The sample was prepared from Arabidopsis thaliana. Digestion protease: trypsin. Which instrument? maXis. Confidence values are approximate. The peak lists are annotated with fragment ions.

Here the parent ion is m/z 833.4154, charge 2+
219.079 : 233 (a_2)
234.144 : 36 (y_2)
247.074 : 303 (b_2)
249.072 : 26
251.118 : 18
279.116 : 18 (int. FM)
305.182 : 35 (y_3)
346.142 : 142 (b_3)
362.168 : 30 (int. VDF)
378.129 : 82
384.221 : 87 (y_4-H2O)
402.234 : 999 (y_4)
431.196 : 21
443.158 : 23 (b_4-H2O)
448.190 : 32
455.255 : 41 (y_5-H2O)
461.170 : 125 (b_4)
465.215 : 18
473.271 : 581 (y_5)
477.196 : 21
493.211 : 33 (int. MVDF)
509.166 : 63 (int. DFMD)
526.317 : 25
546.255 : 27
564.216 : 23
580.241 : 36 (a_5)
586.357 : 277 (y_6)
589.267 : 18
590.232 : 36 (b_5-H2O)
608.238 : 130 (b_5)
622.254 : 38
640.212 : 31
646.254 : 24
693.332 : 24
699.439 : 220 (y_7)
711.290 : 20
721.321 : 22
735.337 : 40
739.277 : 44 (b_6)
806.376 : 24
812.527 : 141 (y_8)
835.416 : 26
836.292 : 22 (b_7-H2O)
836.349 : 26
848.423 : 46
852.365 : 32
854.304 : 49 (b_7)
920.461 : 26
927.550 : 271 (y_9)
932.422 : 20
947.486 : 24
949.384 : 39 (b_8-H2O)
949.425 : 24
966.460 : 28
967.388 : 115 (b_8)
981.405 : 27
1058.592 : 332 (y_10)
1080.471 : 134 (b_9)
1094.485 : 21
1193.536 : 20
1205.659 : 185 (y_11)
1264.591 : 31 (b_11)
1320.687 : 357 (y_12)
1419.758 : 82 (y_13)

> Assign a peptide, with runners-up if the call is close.
DMVDFMDLLLAPASK
Reliability: 0.99